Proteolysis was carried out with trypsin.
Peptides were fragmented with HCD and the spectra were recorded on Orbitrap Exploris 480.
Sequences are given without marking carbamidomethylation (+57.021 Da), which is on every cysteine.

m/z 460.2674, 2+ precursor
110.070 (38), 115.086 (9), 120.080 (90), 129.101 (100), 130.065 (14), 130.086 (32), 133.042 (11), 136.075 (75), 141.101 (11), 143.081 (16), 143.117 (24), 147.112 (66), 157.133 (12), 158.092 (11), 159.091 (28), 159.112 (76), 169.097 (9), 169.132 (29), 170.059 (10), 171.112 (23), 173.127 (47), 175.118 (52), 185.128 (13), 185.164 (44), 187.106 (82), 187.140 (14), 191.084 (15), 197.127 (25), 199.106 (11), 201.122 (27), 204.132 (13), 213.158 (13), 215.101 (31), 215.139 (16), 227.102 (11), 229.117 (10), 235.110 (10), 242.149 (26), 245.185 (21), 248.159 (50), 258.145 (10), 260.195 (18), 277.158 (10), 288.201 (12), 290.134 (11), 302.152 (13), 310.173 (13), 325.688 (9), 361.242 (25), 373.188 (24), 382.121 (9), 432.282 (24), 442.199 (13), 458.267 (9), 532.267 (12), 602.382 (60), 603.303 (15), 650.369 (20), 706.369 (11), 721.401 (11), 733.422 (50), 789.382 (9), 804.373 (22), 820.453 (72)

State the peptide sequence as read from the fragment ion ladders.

Neutral precursor mass: 918.520 Da, from m/z 460.2674 at charge 2+.

Start at 19.018 (water plus a proton) and follow the y series from the C-terminus:
y1 147.112: +128.094 = K
y2 248.159: +101.047 = T
y3 361.242: +113.083 = L/I
y4 432.282: +71.040 = A
y6 602.382: +170.100 = a gap that could be A + V, or G + L/I
y7 733.422: +131.040 = M
y8 820.453: +87.031 = S
Difference between MH+ and the last y ion: 99.07 = V

Sequence with mass gaps: VSM(170.100 Da)ALTK. Each L may be isoleucine.

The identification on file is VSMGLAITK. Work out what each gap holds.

170.100: GL, 170.106 by calculation
Peptide mass: 918.521 Da (calculated).

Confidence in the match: firm, 99%
Assigned peaks:
y1-H2O	129.101
y1-NH3	130.086
y1	147.112
a2	159.112
b2-H2O	169.097
b2	187.106
int. GLA	242.149
y2	248.159
int. MGL	302.152
y3	361.242
int. MGLA	373.188
y4	432.282
y6	602.382
y7	733.422
y8	820.453